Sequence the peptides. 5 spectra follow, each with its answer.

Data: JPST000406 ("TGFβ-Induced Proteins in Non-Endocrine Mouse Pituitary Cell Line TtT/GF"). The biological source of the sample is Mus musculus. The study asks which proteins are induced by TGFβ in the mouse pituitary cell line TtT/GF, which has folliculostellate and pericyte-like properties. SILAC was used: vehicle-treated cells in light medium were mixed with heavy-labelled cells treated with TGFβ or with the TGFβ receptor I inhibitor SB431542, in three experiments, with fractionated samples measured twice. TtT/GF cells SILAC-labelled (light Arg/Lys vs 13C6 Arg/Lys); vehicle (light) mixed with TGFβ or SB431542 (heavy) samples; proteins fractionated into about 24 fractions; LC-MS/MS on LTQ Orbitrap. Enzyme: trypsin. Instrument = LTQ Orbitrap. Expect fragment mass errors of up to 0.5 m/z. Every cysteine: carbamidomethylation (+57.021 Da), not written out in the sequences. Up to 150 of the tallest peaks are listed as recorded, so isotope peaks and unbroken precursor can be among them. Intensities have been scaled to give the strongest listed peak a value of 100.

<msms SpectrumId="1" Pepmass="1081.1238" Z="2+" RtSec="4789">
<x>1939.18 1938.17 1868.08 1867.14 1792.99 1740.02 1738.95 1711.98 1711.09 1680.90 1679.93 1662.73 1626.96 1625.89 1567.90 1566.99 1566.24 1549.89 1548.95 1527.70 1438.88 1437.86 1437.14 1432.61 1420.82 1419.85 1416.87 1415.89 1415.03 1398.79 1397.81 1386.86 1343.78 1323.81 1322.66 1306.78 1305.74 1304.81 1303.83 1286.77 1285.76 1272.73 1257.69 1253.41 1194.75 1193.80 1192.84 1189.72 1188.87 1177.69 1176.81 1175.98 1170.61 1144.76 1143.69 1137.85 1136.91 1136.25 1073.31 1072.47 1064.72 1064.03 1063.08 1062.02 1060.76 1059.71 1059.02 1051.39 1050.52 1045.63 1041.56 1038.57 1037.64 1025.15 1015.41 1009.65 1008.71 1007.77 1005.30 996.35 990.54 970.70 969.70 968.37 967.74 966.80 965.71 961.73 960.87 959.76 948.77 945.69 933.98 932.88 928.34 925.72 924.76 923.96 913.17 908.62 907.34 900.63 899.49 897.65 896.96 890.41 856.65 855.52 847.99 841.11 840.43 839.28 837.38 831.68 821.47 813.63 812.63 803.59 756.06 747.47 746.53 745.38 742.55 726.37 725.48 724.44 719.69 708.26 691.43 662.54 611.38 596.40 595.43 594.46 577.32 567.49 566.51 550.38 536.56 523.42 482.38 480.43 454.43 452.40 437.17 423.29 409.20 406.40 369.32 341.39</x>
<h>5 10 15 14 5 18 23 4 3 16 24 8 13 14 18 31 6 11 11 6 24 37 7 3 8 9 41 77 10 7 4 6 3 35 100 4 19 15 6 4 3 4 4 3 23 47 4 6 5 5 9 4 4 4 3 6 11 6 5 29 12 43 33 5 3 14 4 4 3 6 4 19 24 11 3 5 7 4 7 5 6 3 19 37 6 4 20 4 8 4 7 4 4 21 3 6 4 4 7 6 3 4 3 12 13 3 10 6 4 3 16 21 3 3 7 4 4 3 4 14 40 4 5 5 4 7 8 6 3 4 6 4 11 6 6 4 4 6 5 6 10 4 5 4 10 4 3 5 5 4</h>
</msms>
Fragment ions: 341.39 [a4], 369.32 [b4], 423.29 [y4], 454.43 [a5], 482.38 [b5], 536.56 [y5], 577.32 [b6-H2O], 595.43 [b6], 596.40 [b6 M+1], 724.44 [b7], 725.48 [b7 M+1], 746.53 [y7], 747.47 [y7 M+1], 821.47 [b8-H2O], 896.96 [y17++], 908.62 [y8], 932.88 [y18++], 965.71 [y9], 966.80 [y9 M+1], 968.37 [b9 or y19++], 969.70 [b19++], 1064.72 [b11-H2O], 1072.47 [precursor-H2O++], 1136.91 [y11], 1137.85 [y11 M+1], 1176.81 [y12-NH3], 1177.69 [y12-NH3 M+1], 1193.80 [y12], 1194.75 [y12 M+1], 1304.81 [y13-H2O], 1305.74 [y13-NH3], 1306.78 [y13-NH3 M+1], 1322.66 [y13], 1323.81 [y13 M+1], 1397.81 [b14-H2O], 1398.79 [b14-NH3], 1415.89 [b14], 1416.87 [b14 M+1], 1419.85 [y14-H2O], 1437.86 [y14], 1438.88 [y14 M+1], 1548.95 [y15-H2O], 1549.89 [y15-H2O M+1], 1566.99 [y15], 1567.90 [y15 M+1], 1625.89 [b16], 1626.96 [b16 M+1], 1679.93 [y16], 1680.90 [y16 M+1], 1738.95 [b17], 1740.02 [b17 M+1], 1792.99 [y17], 1867.14 [b18], 1868.08 [b18 M+1], 1938.17 [b19], 1939.18 [b19 M+1]
Shortlist:
* LLAALLEDEGGNGR[+6.0201]PLLQAAK[+6.0201] (very high)

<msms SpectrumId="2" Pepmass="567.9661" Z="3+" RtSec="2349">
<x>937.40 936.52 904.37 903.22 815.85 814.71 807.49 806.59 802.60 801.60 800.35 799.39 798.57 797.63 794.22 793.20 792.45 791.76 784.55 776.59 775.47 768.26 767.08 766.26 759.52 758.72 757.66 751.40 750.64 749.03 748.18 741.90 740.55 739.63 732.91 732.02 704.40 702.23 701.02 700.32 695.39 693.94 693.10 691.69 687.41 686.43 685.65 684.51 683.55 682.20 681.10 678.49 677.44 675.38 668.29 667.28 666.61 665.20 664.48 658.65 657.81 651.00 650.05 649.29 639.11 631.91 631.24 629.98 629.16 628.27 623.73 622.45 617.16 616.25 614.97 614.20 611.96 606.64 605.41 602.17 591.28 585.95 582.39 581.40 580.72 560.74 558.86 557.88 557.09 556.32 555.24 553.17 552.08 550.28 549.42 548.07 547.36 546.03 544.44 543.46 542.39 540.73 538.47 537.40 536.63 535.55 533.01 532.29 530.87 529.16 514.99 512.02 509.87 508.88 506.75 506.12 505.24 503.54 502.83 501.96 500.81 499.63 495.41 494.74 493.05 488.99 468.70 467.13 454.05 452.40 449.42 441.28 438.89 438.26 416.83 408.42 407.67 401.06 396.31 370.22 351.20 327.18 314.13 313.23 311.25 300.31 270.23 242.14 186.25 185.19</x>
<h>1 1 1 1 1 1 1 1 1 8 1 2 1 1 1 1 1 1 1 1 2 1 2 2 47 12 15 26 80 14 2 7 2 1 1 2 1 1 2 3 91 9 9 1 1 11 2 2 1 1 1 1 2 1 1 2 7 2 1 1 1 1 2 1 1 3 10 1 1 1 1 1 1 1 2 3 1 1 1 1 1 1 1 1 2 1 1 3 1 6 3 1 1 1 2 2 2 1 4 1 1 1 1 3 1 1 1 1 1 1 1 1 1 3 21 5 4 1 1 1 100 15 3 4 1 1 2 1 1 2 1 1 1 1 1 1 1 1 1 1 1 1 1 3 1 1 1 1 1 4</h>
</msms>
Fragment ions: 185.19 [b2], 313.23 [b3], 506.75 [y14+++], 508.88 [b10++], 631.24 [y11++], 686.43 [y6], 687.41 [y6 M+1], 695.39 [y13++], 750.64 [y14-H2O++], 759.52 [y14++], 775.47 [b15++], 799.39 [y7], 800.35 [y7 M+1]
Shortlist:
* AIQGATSHHLGQNFSK[+6.0201] (very high)

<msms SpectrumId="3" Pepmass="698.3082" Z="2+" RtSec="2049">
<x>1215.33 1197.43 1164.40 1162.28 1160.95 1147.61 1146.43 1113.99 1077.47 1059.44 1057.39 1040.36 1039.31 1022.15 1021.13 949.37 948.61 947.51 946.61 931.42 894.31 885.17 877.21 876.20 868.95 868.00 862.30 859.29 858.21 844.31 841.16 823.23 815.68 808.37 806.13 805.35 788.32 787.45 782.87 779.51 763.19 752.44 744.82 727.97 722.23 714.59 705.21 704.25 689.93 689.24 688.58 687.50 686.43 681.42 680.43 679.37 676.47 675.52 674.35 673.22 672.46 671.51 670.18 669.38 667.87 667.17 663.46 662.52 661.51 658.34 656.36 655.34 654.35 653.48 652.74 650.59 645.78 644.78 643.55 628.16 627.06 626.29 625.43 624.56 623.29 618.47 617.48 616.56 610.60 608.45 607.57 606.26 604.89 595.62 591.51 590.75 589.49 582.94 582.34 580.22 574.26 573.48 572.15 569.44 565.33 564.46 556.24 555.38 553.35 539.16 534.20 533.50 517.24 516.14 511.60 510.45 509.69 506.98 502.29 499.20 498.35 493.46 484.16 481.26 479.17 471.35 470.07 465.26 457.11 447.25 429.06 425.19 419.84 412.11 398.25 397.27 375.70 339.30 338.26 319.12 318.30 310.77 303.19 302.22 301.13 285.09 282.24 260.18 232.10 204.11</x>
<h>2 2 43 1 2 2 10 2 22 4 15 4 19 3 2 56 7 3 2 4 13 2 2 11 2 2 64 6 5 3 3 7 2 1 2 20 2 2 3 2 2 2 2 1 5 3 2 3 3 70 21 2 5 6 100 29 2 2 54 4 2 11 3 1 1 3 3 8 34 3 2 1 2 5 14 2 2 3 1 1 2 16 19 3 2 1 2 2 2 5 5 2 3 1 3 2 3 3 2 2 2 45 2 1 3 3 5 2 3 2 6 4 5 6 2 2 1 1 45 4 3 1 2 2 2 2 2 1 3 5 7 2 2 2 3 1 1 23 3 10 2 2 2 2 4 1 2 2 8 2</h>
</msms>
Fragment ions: 204.11 [a2], 232.10 [b2], 282.24 [y2], 301.13 [b3-H2O], 319.12 [b3], 339.30 [y3], 429.06 [b4-H2O], 447.25 [b4], 502.29 [y4], 516.14 [b5-H2O], 534.20 [b5], 556.24 [y5-NH3], 573.48 [y5], 656.36 [y6-H2O], 674.35 [y6], 675.52 [y6 M+1], 689.24 [precursor-H2O++], 704.25 [b7-H2O], 722.23 [b7], 787.45 [y7-H2O], 805.35 [y7], 823.23 [b8], 844.31 [y8-H2O], 862.30 [y8], 876.20 [b9-H2O], 877.21 [b9-H2O M+1], 894.31 [b9], 931.42 [y9-H2O], 949.37 [y9], 1039.31 [b10-H2O], 1057.39 [b10], 1059.44 [y10-H2O], 1077.47 [y10], 1146.43 [y11-H2O], 1147.61 [y11-H2O M+1], 1164.40 [y11], 1197.43 [b12-H2O]
Shortlist:
* CASQSGMTAYGTR[+6.0201] (very high)

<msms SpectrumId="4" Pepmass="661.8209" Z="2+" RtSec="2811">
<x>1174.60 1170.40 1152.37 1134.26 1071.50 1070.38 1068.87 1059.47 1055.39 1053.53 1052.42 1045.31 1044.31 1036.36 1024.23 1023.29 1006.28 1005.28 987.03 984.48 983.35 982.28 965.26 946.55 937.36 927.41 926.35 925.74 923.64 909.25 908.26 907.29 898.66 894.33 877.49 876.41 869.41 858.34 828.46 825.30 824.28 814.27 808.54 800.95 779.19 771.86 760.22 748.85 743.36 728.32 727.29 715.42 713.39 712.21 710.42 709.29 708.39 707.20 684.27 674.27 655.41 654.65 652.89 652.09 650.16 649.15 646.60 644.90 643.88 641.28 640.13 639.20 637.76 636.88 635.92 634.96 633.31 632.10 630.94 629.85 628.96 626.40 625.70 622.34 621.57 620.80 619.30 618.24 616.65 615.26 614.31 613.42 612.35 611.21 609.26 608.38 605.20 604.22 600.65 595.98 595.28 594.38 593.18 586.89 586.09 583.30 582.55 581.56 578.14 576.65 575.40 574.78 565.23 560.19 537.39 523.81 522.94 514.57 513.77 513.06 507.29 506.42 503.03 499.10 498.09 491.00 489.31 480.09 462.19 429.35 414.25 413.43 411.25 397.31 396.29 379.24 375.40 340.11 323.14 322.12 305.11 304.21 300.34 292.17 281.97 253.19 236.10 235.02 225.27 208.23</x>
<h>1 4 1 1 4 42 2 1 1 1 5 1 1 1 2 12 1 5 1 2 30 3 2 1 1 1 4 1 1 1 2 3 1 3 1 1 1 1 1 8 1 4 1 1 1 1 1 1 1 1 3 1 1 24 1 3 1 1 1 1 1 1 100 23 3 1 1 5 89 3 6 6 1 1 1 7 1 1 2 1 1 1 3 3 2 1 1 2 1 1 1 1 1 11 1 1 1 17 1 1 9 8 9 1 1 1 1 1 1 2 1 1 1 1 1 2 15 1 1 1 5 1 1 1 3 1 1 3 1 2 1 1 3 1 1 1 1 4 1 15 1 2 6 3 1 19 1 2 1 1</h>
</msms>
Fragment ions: 235.02 [b2-H2O], 322.12 [b3-H2O], 340.11 [b3], 480.09 [b5-H2O], 498.09 [b5], 499.10 [b5 M+1], 593.18 [b6-H2O], 595.28 [y11-H2O++], 604.22 [y11++], 611.21 [b6], 612.35 [b6 M+1], 640.13 [a7], 650.16 [b7-H2O], 652.89 [precursor-H2O++], 712.21 [y6], 713.39 [y6 M+1], 825.30 [y7], 894.33 [b9], 926.35 [y8], 927.41 [y8 M+1], 983.35 [y9], 984.48 [y9 M+1], 1005.28 [b10-H2O], 1006.28 [b10-H2O M+1], 1023.29 [b10], 1024.23 [b10 M+1], 1052.42 [y10-H2O], 1053.53 [y10-H2O M+1], 1070.38 [y10], 1071.50 [y10 M+1], 1170.40 [b11]
Shortlist:
* DHSGTLGPEEFK[+6.0201] (very high)

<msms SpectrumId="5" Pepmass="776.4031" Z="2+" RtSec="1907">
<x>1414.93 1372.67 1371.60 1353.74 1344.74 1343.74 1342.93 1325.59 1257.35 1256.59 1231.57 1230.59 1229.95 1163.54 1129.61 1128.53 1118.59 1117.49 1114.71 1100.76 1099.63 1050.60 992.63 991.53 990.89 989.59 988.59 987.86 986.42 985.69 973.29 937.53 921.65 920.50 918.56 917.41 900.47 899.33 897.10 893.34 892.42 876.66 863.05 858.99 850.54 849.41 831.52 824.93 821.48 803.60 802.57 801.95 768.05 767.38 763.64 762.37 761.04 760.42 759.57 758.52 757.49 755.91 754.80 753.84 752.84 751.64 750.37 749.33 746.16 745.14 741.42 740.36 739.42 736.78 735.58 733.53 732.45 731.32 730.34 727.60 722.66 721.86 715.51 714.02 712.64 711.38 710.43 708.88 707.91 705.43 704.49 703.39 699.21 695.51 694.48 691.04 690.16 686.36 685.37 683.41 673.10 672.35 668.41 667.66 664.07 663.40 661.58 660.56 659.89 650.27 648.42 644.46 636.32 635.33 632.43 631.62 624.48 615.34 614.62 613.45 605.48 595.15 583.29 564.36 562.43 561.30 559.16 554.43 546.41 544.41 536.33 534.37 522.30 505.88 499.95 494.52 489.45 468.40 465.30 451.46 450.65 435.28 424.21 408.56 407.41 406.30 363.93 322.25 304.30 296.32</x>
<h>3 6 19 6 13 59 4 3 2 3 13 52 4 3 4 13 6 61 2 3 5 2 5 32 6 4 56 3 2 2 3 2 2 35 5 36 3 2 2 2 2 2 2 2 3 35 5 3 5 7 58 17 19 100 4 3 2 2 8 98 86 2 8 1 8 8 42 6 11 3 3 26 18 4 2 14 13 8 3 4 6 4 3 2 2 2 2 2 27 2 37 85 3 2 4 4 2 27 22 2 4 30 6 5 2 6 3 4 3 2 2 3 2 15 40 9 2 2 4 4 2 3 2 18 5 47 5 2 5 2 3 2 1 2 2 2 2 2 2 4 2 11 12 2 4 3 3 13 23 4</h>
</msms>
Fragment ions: 296.32 [y2], 304.30 [b3-H2O], 322.25 [b3], 406.30 [y3-H2O], 424.21 [y3], 435.28 [b4], 536.33 [a5], 546.41 [b5-H2O], 561.30 [y4], 562.43 [y4 M+1], 564.36 [b5], 632.43 [y5], 635.33 [b6], 636.32 [b6 M+1], 672.35 [y12++], 685.37 [y6-H2O], 686.36 [y6-NH3 or b13++], 703.39 [y6], 704.49 [y6 M+1], 707.91 [y13++], 732.45 [b7-H2O], 750.37 [b7], 767.38 [precursor-H2O++], 802.57 [y7], 803.60 [y7 M+1], 821.48 [a8], 831.52 [b8-H2O], 849.41 [b8], 850.54 [b8 M+1], 900.47 [y8-NH3], 917.41 [y8], 918.56 [y8 M+1], 920.50 [b9], 921.65 [b9 M+1], 988.59 [y9], 989.59 [y9 M+1], 991.53 [b10], 992.63 [b10 M+1], 1099.63 [y10-H2O], 1100.76 [y10-H2O M+1], 1117.49 [y10], 1118.59 [y10 M+1], 1128.53 [b11], 1129.61 [b11 M+1], 1230.59 [y11], 1231.57 [y11 M+1], 1256.59 [b12], 1343.74 [y12], 1344.74 [y12 M+1], 1353.74 [b13-H2O], 1371.60 [b13], 1372.67 [b13 M+1]
Shortlist:
* HALLEADVAAHQDR[+6.0201] (very high)